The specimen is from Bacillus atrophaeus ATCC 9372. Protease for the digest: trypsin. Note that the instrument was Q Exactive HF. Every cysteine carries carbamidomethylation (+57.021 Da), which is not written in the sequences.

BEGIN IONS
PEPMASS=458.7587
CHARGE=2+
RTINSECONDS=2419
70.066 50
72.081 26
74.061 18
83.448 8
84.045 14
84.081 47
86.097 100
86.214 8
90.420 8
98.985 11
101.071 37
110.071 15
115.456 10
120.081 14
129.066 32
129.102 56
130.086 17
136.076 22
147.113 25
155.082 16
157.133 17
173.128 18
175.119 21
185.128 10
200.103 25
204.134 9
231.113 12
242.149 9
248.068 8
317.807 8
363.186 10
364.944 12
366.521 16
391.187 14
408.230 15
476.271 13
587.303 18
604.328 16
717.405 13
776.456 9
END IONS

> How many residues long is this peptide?
A total of 9 residues.

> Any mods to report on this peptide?
No reportable modification.

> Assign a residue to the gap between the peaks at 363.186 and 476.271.
Gap 113.085: leucine or isoleucine (L/I), residue mass 113.084.

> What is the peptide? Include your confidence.
GAALQISEK
Probability: 0.99
Other possibilities: none found

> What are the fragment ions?
| m/z | ion |
|---|---|
| 84.045 | imm(E-H2O) |
| 84.081 | imm(K-NH3) |
| 86.097 | imm(L/I) |
| 101.071 | a2 |
| 129.066 | b2 |
| 129.102 | y1-H2O |
| 130.086 | y1-NH3 |
| 147.113 | y1 |
| 200.103 | b3 |
| 363.186 | y3 |
| 476.271 | y4 |
| 587.303 | y5-NH3 |
| 604.328 | y5 |
| 717.405 | y6 |